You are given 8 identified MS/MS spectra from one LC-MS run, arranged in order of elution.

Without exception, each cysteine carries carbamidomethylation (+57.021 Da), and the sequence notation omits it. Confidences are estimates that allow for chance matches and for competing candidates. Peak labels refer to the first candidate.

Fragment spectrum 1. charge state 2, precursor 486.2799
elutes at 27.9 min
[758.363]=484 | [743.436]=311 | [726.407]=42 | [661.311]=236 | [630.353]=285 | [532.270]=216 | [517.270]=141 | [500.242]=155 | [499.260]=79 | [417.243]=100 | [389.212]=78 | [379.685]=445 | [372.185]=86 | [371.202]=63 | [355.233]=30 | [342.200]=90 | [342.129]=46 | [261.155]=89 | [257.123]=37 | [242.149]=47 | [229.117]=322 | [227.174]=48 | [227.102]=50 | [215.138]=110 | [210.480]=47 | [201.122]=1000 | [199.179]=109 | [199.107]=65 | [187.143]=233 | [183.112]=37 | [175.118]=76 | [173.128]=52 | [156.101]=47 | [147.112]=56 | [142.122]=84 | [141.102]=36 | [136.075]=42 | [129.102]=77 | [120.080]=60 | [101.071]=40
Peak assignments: 147.112 y_1, 261.155 y_2, 389.212 y_3, 517.270 y_4, 630.353 y_5, 743.436 y_6, 229.117 b_2, 342.200 b_3, 129.102 y_1-H2O, 371.202 y_3-H2O, 372.185 y_3-NH3, 499.260 y_4-H2O, 500.242 y_4-NH3, 726.407 y_6-NH3, 201.122 a_2, 199.179 internal-IL-CO, 227.174 internal-IL, 242.149 internal-LQ, 257.123 internal-QQ, 355.233 internal-LLQ, 101.071 immonium Q
Possible identities:
1) DILLQQNK | 99%

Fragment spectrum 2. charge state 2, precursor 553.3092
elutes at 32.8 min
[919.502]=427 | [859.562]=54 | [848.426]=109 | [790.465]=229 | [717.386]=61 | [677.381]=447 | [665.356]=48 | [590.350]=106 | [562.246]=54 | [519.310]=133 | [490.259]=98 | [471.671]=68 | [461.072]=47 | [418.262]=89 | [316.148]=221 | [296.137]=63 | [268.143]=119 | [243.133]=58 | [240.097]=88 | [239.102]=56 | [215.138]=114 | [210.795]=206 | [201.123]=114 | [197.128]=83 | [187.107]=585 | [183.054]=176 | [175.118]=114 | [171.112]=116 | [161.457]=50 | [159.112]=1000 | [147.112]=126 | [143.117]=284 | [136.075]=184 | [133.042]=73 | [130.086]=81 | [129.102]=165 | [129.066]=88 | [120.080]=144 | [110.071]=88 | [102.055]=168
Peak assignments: 147.112 y_1, 418.262 y_4, 519.310 y_5, 590.350 y_6, 677.381 y_7, 790.465 y_8, 919.502 y_9, 187.107 b_2, 316.148 b_3, 129.102 y_1-H2O, 130.086 y_1-NH3, 201.123 y_2-NH3, 159.112 a_2, 215.138 internal-EI-CO, 243.133 internal-EI, 102.055 immonium E
Possible identities:
1) SVEISATSLAK | 99%

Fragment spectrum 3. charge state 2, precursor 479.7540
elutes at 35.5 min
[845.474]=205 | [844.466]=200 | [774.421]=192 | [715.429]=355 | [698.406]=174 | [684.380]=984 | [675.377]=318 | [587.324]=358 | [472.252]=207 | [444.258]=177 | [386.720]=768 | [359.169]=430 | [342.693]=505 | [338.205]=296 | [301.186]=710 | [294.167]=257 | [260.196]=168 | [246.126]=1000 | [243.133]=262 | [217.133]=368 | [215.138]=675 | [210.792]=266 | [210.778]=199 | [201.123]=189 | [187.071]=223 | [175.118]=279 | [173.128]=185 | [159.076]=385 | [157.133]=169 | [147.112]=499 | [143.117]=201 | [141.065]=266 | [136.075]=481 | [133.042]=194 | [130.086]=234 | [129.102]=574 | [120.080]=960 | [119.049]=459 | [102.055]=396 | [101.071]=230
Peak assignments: 147.112 y_1, 301.186 y_3, 675.377 y_6, 386.720 y_7²⁺, 187.071 b_2, 129.102 y_1-H2O, 130.086 y_1-NH3, 159.076 a_2, 359.169 internal-PFN, 472.252 internal-PFNI, 102.055 immonium E, 120.080 immonium F
Possible identities:
1) GEPFNIPGK | 98%

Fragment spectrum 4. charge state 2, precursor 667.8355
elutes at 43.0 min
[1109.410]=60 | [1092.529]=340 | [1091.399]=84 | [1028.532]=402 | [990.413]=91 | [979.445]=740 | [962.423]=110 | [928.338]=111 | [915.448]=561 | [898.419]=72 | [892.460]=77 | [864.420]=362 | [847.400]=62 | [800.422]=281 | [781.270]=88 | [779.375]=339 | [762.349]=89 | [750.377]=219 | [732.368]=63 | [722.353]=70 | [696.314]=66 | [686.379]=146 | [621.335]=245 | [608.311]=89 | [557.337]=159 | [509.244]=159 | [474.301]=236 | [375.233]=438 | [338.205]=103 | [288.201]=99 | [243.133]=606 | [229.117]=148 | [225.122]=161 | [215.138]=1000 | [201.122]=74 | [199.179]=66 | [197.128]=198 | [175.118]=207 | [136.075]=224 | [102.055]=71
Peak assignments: 175.118 y_1, 288.201 y_2, 375.233 y_3, 474.301 y_4, 621.335 y_5, 750.377 y_6, 864.420 y_7, 979.445 y_8, 1092.529 y_9, 243.133 b_2, 557.337 y_5-CH4SO, 686.379 y_6-CH4SO, 732.368 y_6-H2O, 800.422 y_7-CH4SO, 847.400 y_7-NH3, 915.448 y_8-CH4SO, 962.423 y_8-NH3, 1028.532 y_9-CH4SO, 225.122 b_2-H2O, 338.205 b_3-H2O, 696.314 b_6-H2O, 102.055 a_1, 215.138 a_2, 201.122 internal-SL, 229.117 internal-LD
Possible identities:
1) ELLDNEM(ox)VSLR | 99%
Likely co-fragmented peptide: EDGSGTHDFYIGNVNYGR [z=3] - 509.244 y_4, 608.311 y_5, 722.353 y_6, 779.375 y_7, 892.460 y_8, 1109.410 b_10

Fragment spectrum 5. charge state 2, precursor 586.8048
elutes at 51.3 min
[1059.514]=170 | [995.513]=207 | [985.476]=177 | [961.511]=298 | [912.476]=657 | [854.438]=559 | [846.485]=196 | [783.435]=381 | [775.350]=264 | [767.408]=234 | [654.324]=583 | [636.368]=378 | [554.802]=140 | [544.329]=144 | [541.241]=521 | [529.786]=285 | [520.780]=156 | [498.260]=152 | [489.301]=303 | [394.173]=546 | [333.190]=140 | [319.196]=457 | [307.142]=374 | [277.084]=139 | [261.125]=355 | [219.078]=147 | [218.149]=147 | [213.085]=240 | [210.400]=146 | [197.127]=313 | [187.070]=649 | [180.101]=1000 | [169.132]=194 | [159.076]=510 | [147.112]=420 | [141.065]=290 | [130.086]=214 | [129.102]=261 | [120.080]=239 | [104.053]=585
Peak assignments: 147.112 y_1, 218.149 y_2, 319.196 y_3, 489.301 y_5, 636.368 y_6, 783.435 y_7, 912.476 y_8, 1059.514 y_9, 261.125 b_2, 129.102 y_1-H2O, 130.086 y_1-NH3, 995.513 y_9-CH4SO, 197.127 b_2-CH4SO, 554.802 parent-CH4SO²⁺, 104.053 immonium M, 120.080 immonium F
Possible identities:
1) IM(ox)EFFGITAK | 99%

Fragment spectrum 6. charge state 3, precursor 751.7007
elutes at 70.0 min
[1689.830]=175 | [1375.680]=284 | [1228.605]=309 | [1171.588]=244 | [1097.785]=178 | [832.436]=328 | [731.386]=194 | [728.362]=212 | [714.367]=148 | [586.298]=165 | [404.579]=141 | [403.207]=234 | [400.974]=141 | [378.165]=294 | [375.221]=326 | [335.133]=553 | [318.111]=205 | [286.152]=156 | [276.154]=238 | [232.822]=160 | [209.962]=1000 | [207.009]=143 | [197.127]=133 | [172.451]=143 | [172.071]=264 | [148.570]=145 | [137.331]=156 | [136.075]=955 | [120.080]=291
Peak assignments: 276.154 y_2, 375.221 y_3, 731.386 y_6, 832.436 y_7, 1171.588 y_10, 586.298 y_10²⁺, 1228.605 y_11, 1375.680 y_12, 172.071 b_2, 335.133 b_3, 714.367 y_6-NH3, 318.111 internal-EGM, 120.080 immonium F, 136.075 immonium Y
Possible identities:
1) GNYLEGMIFGPNQTNELVEK | 90%

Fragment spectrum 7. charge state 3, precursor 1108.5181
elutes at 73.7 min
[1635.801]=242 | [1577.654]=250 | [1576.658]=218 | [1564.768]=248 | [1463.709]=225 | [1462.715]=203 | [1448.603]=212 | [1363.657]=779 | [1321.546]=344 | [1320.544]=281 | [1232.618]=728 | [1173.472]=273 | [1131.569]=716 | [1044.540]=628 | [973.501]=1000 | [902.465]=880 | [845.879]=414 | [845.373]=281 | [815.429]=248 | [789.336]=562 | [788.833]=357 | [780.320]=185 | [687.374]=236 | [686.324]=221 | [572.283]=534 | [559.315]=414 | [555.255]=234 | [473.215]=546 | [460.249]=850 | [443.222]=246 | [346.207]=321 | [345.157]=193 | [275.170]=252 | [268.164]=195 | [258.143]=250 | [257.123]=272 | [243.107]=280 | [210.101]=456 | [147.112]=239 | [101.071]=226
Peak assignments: 147.112 y_1, 275.170 y_2, 346.207 y_3, 460.249 y_4, 559.315 y_5, 687.374 y_6, 815.429 y_7, 902.465 y_8, 973.501 y_9, 1044.540 y_10, 1131.569 y_11, 1232.618 y_12, 1363.657 y_13, 1462.715 y_14, 345.157 b_3, 473.215 b_4, 572.283 b_5, 686.324 b_6, 1173.472 b_10, 1320.544 b_11, 1448.603 b_12, 1576.658 b_13, 258.143 y_2-NH3, 443.222 y_4-NH3, 555.255 b_5-NH3, 243.107 internal-NQ, 257.123 internal-QQ, 101.071 immonium Q, 1321.546 b_11 M+1, 1463.709 y_14 M+1, 1577.654 b_13 M+1
Possible identities:
1) VMNQVNDEENFQQIATVMTSAASQQVNAQK | 90%

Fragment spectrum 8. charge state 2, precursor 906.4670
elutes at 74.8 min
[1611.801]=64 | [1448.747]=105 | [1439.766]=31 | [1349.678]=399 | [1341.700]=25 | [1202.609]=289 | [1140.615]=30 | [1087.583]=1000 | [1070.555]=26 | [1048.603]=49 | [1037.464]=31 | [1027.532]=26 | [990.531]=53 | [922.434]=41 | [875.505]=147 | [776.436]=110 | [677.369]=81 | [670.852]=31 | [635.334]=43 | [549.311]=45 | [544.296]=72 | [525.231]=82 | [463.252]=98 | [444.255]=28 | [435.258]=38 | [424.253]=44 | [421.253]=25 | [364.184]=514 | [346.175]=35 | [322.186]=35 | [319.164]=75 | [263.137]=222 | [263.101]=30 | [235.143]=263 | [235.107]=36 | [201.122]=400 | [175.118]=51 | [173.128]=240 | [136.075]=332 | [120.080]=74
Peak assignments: 175.118 y_1, 322.186 y_2, 421.253 y_3, 549.311 y_4, 677.369 y_5, 776.436 y_6, 875.505 y_7, 990.531 y_8, 1087.583 y_9, 544.296 y_9²⁺, 1202.609 y_10, 1349.678 y_11, 1448.747 y_12, 1611.801 y_13, 201.122 b_2, 364.184 b_3, 463.252 b_4, 1070.555 y_9-NH3, 346.175 b_3-H2O, 173.128 a_2, 435.258 a_4, 235.107 internal-FD-CO, 235.143 internal-VY-CO, 263.101 internal-FD, 263.137 internal-VY, 525.231 internal-YVFD, 120.080 immonium F, 136.075 immonium Y
Possible identities:
1) TVYVFDPDVVQQVFR | 99%

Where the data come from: Derived from Actinia fragacea. Sample conditions: extract: SDT buffer protein extract, trypsin digest. Proteolytic enzyme: trypsin. The spectra were recorded on Q Exactive HF.